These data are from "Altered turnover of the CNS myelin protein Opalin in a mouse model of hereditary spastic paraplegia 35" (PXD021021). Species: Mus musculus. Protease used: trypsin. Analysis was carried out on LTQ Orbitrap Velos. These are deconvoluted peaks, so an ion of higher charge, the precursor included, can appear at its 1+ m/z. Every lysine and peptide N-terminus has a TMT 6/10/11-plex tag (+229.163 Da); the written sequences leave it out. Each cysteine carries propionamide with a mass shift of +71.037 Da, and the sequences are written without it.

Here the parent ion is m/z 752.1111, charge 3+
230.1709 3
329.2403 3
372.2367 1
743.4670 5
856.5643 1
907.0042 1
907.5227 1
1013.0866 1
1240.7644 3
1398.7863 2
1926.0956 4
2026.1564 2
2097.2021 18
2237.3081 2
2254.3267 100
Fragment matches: 743.4670 (y5); 372.2367 (y5++); 1240.7644 (y9); 907.0042 (y14++); 1926.0956 (y15 +L); 329.2403 (b1 +V); 1398.7863 (b10); 2254.3267 (prec); 230.1709 (tag ion)
Plausible peptides:
* VLNLSEELRDIPQAAK (highly likely)
PTMs: only the fixed ones; Elemental formula: C94[13C]8H174N24[15N]2O30; Precursor mass error: +0.7 ppm; Matched intensity: 83%; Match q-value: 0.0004; Observed mass: 2253.311 Da; Residues the ladder does not order: N3-E7, L8-D10, P12-K16